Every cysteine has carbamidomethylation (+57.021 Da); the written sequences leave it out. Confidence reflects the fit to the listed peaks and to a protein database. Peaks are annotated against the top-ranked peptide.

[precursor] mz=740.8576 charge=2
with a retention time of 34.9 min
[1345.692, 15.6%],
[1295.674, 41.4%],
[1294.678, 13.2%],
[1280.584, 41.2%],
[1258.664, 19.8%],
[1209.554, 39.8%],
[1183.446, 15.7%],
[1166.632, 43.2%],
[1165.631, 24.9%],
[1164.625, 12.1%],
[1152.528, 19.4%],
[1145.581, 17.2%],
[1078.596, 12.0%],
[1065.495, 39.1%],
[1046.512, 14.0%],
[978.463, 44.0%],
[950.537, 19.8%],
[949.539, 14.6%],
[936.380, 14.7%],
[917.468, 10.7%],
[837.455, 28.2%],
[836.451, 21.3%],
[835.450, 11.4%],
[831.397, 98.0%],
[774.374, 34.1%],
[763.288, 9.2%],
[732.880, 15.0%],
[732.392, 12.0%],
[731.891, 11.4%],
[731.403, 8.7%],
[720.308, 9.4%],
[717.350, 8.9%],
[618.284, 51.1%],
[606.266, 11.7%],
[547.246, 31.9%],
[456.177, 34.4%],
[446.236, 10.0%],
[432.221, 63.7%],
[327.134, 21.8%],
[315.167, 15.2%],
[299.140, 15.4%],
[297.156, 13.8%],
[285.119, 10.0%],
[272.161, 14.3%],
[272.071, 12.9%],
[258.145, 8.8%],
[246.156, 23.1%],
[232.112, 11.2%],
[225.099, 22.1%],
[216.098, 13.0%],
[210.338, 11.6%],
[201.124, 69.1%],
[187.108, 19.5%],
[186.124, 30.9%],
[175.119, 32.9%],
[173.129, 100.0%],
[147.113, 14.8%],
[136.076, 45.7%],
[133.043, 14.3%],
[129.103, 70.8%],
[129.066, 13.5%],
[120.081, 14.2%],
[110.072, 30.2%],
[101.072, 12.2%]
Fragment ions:
101.072 AG-CO internal
120.081 Imm-F
129.066 AG internal
173.129 a2
175.119 y1
201.124 b2
216.098 AGS internal
246.156 y2
272.161 b3
432.221 y4
547.246 y5
618.284 y6
717.350 y7
774.374 y8
831.397 y9
978.463 y10
1065.495 y11
1152.528 y12
1209.554 y13
1280.584 y14
Best candidate: SIAGSSFGGVAN[Deamidated]GEAR (confident, 99%)
Theoretical neutral mass: 1479.6954 Da | Error: +3.6 ppm | Matched intensity: 48% | Bond coverage: 13 of 15 | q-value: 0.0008 | From protein: Trichohyalin-like isoform X1 (LOC116302387, A0A6P8IMB6) | Residues whose order the peaks leave open: S1-I2, G13-E14

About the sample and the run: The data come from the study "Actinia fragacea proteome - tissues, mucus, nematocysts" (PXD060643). Organism of origin: Actinia fragacea. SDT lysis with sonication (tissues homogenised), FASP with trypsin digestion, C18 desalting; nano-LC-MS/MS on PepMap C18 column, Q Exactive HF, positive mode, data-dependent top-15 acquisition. Experimental condition: extract: SDT buffer protein extract, trypsin digest. Proteolytic enzyme: trypsin. Tandem mass spectra were obtained on Q Exactive HF by means of HCD fragmentation.